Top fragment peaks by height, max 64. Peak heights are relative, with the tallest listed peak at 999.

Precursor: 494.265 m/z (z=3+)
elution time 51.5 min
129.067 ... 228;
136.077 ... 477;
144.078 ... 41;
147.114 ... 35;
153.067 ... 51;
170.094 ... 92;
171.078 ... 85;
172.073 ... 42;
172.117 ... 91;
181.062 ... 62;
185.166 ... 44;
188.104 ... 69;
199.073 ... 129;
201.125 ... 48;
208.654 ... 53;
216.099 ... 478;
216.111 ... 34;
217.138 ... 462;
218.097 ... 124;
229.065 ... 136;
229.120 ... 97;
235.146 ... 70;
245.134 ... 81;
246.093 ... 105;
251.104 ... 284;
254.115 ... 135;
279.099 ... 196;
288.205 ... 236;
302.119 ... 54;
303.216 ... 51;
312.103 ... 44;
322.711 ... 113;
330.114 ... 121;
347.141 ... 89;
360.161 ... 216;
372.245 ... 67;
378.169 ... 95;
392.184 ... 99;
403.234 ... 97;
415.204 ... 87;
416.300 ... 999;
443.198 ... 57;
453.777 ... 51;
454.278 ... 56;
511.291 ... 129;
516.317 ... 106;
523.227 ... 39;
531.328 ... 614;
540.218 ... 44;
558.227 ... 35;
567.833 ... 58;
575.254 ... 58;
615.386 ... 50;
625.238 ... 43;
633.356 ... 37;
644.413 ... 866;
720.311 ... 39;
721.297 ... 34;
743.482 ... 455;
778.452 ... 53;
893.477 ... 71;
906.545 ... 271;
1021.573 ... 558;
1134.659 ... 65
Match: TNMIDYVIDIRK
Match confidence: 0.99
Other contenders: -
PTMs: none | Bond coverage: 10 of 11 | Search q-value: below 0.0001 | Order taken from the database: T1-N2
Marked peaks: 136.077 Imm-Y, 147.114 y1, 188.104 a2, 199.073 b2-NH3, 201.125 internal ID-CO, 208.654 y3++, 216.099 b2, 217.138 internal MI-CO, 218.097 internal NM-CO, 229.120 internal ID, 245.134 internal MI, 246.093 internal NM, 251.104 internal DY-CO, 279.099 internal DY, 303.216 y2, 322.711 y5++, 330.114 b3-NH3, 347.141 b3, 360.161 internal MID, 372.245 y6++, 378.169 internal DYV, 392.184 internal IDY, 416.300 y3, 443.198 b4-NH3, 453.777 y7++, 454.278 y7++ isotope, 511.291 y8++, 523.227 internal MIDY, 531.328 y4, 558.227 b5-NH3, 567.833 y9++, 575.254 b5, 633.356 y10++, 644.413 y5, 720.311 b6-H2O, 721.297 b6-NH3, 743.482 y6, 906.545 y7, 1021.573 y8, 1134.659 y9

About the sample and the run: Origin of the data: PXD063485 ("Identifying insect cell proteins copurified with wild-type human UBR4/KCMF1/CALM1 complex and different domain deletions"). Derived from Trichoplusia ni. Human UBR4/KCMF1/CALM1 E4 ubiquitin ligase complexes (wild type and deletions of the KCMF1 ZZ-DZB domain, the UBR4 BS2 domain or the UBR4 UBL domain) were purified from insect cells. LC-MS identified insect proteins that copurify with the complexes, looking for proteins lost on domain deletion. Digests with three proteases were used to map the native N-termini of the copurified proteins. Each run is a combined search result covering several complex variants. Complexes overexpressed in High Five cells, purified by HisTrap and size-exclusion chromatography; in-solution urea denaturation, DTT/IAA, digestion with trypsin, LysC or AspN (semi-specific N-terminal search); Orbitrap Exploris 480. Sample conditions: strain: High Five cells; material: purified recombinant human UBR4/KCMF1/CALM1 complex with copurified insect proteins; extract: HisTrap affinity and size-exclusion purification. Digest: trypsin. Data were collected with HCD fragmentation on Orbitrap Exploris 480.